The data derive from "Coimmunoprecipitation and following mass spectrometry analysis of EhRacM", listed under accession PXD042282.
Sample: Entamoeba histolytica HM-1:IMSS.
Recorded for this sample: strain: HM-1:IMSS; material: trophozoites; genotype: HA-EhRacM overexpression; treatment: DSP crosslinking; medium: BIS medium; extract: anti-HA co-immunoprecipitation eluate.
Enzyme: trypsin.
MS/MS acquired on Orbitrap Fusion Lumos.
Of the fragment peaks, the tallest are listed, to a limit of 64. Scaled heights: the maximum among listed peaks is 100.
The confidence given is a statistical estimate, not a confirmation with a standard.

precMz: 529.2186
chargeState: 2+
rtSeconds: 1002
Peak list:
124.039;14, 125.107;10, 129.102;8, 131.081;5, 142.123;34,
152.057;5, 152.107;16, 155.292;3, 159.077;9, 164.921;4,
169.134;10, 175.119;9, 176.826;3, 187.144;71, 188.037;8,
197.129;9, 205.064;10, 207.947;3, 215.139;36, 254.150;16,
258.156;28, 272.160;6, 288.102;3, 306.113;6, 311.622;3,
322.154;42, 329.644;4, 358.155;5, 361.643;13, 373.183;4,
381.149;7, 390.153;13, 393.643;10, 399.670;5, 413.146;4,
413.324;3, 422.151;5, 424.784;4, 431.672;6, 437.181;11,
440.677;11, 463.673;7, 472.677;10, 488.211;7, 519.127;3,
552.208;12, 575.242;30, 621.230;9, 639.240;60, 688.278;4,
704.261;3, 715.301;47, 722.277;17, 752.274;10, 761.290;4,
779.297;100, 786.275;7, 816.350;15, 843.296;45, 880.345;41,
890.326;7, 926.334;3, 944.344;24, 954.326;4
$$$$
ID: LTGM(ox)SDDM(ox)R
Estimated confidence: 99%
Modifications: oxidation on M4 and oxidation on M8 | Formula: C39H68N12O18S2 | Precursor mass error: +1.0 ppm | Bonds covered: 8 of 8 | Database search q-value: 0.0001 | Source protein: PIWI, putative (EHI_125650, C4LVV2) | Protein's organism: Entamoeba histolytica | Residues whose order the peaks leave open: none
Interpreted peaks:
- TG-CO internal, 131.081
- TG internal, 159.077
- y1, 175.119
- a2, 187.144
- b2-H2O, 197.129
- GM(ox) internal, 205.064
- b2, 215.139
- b3-H2O, 254.150
- y2-CH4SO, 258.156
- b3, 272.160
- TGM(ox)-H2O internal, 288.102
- TGM(ox) internal, 306.113
- y2, 322.154
- y6-CH4SO(2+), 361.643
- y3-CH4SO, 373.183
- y7-CH4SO(2+), 390.153
- y6(2+), 393.643
- y7-H2O(2+), 413.146
- y7(2+), 422.151
- y3, 437.181
- y8-CH4SO(2+), 440.677
- y8-H2O(2+), 463.673
- y8(2+), 472.677
- y4-CH4SO, 488.211
- y4, 552.208
- y5-CH4SO, 575.242
- y5-H2O, 621.230
- y5, 639.240
- y6-CH4SO, 722.277
- y7-CH4SO, 779.297
- y6, 786.275
- y7, 843.296
- y8-CH4SO, 880.345
- y8-H2O, 926.334
- y8, 944.344